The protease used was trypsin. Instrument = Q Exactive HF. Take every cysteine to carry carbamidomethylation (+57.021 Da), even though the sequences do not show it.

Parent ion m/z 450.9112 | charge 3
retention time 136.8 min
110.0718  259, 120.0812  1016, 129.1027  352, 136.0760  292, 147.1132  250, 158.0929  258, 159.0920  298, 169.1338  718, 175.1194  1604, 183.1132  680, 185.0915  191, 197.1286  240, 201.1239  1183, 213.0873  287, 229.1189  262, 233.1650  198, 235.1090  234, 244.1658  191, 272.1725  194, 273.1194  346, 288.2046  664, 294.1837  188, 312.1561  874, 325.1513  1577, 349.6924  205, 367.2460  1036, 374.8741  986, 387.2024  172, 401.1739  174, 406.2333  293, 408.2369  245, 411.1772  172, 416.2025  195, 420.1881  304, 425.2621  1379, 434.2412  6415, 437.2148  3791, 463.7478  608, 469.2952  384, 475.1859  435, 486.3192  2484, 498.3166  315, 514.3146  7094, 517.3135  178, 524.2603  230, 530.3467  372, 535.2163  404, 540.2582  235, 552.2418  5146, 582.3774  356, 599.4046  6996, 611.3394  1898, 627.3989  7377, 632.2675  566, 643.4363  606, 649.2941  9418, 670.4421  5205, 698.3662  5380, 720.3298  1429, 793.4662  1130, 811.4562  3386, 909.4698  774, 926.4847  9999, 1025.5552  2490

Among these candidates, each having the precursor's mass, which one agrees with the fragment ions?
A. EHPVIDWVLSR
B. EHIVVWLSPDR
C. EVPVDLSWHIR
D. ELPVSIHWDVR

Option C. The b and y ion matches total 2 for A, 3 for B, 12 for C and 2 for D.

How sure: high, 99%
Fragment annotation:
926.48	y(7)+
698.37	y(5)+
811.46	y(6)+
1025.56	y(8)+
611.34	y(4)+
175.12	y(1)+
425.26	y(3)+
201.12	a(2)+
374.87	y(9)+++
312.16	PVD internal
909.47	y(7)-NH3+
288.20	y(2)+
463.75	y(7)++
159.09	immonium W
406.23	y(6)++
229.12	b(2)+
110.07	immonium H
158.09	y(1)-NH3+
408.24	y(3)-NH3+
524.26	LSWH internal
349.69	y(5)++
387.20	LSW internal
411.18	SWH internal